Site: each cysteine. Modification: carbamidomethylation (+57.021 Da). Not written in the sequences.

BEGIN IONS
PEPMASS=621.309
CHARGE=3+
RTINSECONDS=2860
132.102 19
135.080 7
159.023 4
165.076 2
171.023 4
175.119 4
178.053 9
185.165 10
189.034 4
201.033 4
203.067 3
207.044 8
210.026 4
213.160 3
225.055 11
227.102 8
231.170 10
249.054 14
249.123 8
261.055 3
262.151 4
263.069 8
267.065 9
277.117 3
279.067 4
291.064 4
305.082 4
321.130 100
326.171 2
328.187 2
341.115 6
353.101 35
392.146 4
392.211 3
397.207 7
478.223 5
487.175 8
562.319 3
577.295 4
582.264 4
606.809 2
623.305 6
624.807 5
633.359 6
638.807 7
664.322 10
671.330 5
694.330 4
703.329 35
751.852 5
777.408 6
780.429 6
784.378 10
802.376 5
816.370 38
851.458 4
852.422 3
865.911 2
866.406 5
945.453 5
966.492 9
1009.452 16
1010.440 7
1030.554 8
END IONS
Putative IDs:
- EGRPM[+15.9949]VGEHPGIEPEVI (fairly high)
Calculated monoisotopic mass: 1860.9040 Da
Bond coverage: 7 of 16
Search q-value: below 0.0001
Protein match: Rhodanese-like protein (RAM_00695, A0A9R0U5H8)
Protein positions: 103-119
Organism: Amycolatopsis mediterranei
Measured neutral mass: 1860.905 Da
Order not fixed by the main ion series: E1-H9, P10-G11
Labelled peaks: 132.102: y1, 213.160: y2-H2O, 231.170: y2, 326.171: internal PEV, 397.207: internal PGIE, 582.264: b11^2, 623.305: internal PGIEPE, 638.807: b12^2, 694.330: b13-H2O^2, 703.329: b13^2, 751.852: b14^2, 816.370: b15^2, 865.911: b16^2, 945.453: b9-CH4SO, 1009.452: b9

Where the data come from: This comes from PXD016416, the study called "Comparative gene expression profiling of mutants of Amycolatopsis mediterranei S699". The sample is from Amycolatopsis mediterranei S699. Proteins were digested with trypsin. The mass spectrometer used for acquisition was Q Exactive.